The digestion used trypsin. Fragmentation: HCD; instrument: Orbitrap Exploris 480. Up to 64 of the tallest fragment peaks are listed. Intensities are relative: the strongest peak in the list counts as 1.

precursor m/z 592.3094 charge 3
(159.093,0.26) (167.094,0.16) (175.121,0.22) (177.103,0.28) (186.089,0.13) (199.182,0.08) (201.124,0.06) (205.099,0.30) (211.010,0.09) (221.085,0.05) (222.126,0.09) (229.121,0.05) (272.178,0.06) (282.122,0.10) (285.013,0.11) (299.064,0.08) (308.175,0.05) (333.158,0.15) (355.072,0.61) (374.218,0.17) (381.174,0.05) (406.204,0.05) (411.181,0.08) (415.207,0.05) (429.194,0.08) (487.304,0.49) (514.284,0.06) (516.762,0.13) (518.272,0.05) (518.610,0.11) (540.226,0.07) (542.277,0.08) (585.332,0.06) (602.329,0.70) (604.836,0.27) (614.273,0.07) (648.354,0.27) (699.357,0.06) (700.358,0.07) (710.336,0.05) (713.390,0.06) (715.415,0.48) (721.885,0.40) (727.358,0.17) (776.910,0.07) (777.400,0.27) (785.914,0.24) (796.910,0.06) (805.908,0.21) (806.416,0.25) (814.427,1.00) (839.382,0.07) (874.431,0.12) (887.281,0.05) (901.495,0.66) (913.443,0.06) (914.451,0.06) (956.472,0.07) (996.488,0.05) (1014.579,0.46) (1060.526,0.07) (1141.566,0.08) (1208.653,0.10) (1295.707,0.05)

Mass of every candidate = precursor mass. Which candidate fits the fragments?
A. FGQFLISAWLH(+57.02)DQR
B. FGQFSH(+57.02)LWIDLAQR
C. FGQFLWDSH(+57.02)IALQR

Answer: B, FGQFSH(+57.02)LWIDLAQR. The counts of b and y ions that match are 8 for A, 18 for B and 9 for C.

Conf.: very likely, 90%
Annotation: y1 175.12, y3 374.22, y4 487.30, y5 602.33, y6 715.42, y7 901.50, y8 1014.58, y9 1208.65, y9^2 604.84, y10 1295.71, y10^2 648.35, y11^2 721.89, y12^2 785.91, y13^2 814.43, b2 205.10, b3 333.16, b6^2 381.17, b7 874.43, y12-18^2 776.91, y12-17^2 777.40, y13-17^2 805.91, a2 177.10, int GQ 186.09, int ID-28 201.12, int ID 229.12, int SH(+57.02) 282.12, int H(+57.02)L 308.18, int FSH(+57.02)-18 411.18, int FSH(+57.02) 429.19, int FSH(+57.02)L 542.28, immonium W 159.09, y13-17^2+i 806.42